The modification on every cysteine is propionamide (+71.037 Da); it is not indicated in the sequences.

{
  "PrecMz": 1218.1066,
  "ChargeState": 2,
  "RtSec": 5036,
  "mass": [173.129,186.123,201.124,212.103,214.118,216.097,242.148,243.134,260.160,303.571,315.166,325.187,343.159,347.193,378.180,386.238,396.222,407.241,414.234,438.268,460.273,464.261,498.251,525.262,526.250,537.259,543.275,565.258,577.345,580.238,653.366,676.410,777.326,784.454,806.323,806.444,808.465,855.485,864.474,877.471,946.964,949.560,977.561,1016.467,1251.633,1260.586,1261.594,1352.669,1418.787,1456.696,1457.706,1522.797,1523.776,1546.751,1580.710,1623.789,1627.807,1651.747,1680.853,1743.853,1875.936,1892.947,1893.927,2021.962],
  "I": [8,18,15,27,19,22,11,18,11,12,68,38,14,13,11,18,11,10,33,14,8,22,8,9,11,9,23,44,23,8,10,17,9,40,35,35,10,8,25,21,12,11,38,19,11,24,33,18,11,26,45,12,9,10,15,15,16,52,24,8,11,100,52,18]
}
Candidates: not identified

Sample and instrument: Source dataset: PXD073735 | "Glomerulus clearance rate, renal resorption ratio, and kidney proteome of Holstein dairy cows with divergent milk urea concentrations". Source species: Bos taurus. Recorded for this sample: strain: German Holstein; material: kidney cortex and medulla; medium: total mixed ration, 15% crude protein. Protease: trypsin. For these measurements the instrument was Q Exactive HF.